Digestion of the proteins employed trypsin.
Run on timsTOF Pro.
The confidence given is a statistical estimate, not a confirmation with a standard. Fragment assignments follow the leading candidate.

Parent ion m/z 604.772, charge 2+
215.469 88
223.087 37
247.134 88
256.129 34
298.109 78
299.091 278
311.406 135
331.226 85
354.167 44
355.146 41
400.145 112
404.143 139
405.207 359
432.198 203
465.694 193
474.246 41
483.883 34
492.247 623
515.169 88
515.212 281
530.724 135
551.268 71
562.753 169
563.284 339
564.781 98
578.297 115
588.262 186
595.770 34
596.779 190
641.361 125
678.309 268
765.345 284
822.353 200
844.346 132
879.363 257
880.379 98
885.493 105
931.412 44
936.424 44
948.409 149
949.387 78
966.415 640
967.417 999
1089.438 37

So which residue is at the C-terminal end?
It is arginine (R).

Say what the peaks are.
405.207: y3 | 492.247: y4 | 563.284: y5 | 678.309: y6 | 765.345: y7 | 822.353: y8 | 879.363: y9 | 966.415: y10 | 948.409: y10-H2O | 949.387: y10-NH3 | 595.770: prec-H2O++

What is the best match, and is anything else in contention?
LESGGSDASTER
Match confidence: 99%
Could also be: none found

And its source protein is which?
Protein phosphatase 1 regulatory subunit 12B (PPP1R12B, A0AC11EK05), residues 844 to 855 (shared; other genes: 1).

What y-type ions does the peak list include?
y3, y4, y5, y6, y7, y8, y9 and y10.

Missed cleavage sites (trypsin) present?
Missed cleavages: none.